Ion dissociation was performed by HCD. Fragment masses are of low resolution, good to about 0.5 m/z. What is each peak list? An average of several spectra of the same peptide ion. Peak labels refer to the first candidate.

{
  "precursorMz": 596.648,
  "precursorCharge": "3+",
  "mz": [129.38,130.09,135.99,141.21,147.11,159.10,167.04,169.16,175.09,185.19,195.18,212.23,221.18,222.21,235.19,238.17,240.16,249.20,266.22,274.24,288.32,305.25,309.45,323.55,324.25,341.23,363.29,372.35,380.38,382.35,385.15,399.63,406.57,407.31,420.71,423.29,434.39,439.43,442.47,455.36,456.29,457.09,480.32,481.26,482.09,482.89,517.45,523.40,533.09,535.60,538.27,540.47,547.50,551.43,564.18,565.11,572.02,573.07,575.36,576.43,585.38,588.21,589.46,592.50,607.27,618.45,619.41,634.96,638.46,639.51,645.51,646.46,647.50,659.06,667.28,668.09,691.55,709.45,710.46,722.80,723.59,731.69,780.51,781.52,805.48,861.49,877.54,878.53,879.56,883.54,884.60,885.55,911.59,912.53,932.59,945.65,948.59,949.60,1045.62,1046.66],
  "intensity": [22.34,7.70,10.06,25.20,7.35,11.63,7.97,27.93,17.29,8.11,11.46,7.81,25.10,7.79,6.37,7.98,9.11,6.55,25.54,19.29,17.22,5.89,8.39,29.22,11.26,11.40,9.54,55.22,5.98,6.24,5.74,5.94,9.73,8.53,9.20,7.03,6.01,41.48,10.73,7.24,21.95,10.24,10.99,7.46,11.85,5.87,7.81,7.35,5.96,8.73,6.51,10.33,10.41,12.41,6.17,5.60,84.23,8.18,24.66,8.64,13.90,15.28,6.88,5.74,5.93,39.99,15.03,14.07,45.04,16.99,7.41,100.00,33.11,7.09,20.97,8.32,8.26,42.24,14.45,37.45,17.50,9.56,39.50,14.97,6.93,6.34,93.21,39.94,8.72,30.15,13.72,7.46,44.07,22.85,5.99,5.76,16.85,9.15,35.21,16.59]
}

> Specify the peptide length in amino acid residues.
18 residues long.

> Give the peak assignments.
646.46 b6 | 877.54 y9 | 572.02 y12++ | 372.35 b7++ | 638.46 y6 | 911.59 b9 | 709.45 y7 | 439.43 y9++ | 618.45 a6 | 878.53 y9 M+1 | 780.51 y8 | 1045.62 y11 | 647.50 b6 M+1 | 575.36 b5 | 912.53 b9 M+1 | 456.29 b9++ | 175.09 y1 | 288.32 b5++ | 639.51 y6 M+1 | 948.59 y10 | 1046.66 y11 M+1 | 781.52 y8 M+1 | 710.46 y7 M+1 | 551.43 y5 | 341.23 b3 | 480.32 y4 | 540.47 b11++ | 949.60 y10 M+1 | 576.43 b5 M+1 | 185.19 b2 | 523.40 y11++ | 305.25 y2-NH3

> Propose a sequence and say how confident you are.
SPRPHAPPAPAASASAFR (confidence 0.99)

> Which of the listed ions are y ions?
y1, y4, y5, y6, y7, y8, y9, y10, y11 and y12.

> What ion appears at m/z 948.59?
You are looking at y10 at m/z 948.59, which corresponds to the last 10 residues (APAASASAFR), charge 1+.